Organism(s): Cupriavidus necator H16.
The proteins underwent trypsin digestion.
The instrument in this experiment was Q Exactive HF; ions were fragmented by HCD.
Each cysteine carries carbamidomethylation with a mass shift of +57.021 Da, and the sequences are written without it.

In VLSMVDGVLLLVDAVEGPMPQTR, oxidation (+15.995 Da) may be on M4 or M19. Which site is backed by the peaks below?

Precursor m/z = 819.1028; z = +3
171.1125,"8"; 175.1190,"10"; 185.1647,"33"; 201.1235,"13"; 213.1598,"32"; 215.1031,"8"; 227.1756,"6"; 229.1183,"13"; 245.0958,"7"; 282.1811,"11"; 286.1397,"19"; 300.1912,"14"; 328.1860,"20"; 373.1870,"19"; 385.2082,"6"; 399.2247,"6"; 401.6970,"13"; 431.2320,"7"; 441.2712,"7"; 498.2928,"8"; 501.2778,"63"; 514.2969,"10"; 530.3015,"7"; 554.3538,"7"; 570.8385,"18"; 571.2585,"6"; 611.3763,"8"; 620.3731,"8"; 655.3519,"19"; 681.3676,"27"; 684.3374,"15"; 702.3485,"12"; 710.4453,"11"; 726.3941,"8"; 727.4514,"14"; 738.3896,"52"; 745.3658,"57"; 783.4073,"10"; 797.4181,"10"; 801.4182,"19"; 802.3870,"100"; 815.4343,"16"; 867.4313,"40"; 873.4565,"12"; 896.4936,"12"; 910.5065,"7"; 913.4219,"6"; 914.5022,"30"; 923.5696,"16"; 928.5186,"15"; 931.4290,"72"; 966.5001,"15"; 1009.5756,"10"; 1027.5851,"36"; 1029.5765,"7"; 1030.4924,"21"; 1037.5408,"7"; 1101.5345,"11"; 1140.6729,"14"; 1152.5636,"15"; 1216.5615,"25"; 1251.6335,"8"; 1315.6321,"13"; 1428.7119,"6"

The signal assigned to y6 at 745.3658, y7 at 802.3870 and y8 at 931.4290 is compatible with M19 and not with M4. The site is M19, and the peptide is written VLSMVDGVLLLVDAVEGPM[Oxidation]PQTR.

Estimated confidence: 99%
Annotation:
* 175.1190 = y1 +R
* 501.2778 = y4 +PQT
* 745.3658 = y6 +PM[Oxidation]
* 373.1870 = y6++
* 802.3870 = y7 +G
* 401.6970 = y7++
* 931.4290 = y8 +E
* 1030.4924 = y9 +V
* 1101.5345 = y10 +A
* 1216.5615 = y11 +D
* 1315.6321 = y12 +V
* 1428.7119 = y13 +L
* 213.1598 = b2 +VL
* 300.1912 = b3 +S
* 431.2320 = b4 +M
* 530.3015 = b5 +V
* 702.3485 = b7 +DG
* 801.4182 = b8 +V
* 914.5022 = b9 +L
* 1027.5851 = b10 +L
* 1140.6729 = b11 +L
* 681.3676 = y6-CH4SO
* 738.3896 = y7-CH4SO
* 867.4313 = y8-CH4SO
* 913.4219 = y8-H2O
* 966.5001 = y9-CH4SO
* 1037.5408 = y10-CH4SO
* 1152.5636 = y11-CH4SO
* 1251.6335 = y12-CH4SO
* 282.1811 = b3-H2O
* 684.3374 = b7-H2O
* 783.4073 = b8-H2O
* 896.4936 = b9-H2O
* 1009.5756 = b10-H2O
* 185.1647 = a2
* 201.1235 = int. LS
* 215.1031 = int. VD
* 227.1756 = int. LL
* 229.1183 = int. VE
* 245.0958 = int. PM[Oxidation]
* 328.1860 = int. LVD
* 385.2082 = int. DGVL
* 441.2712 = int. LLVD
* 571.2585 = int. PM[Oxidation]PQT
Probable co-eluting peptide: IGDIDLFEVNEAFAPVPLAWLK, charge 3, m/z 819.77; its peaks: b2 171.1125, b3 286.1397, b4 399.2247, y6 727.4514, y8 923.5696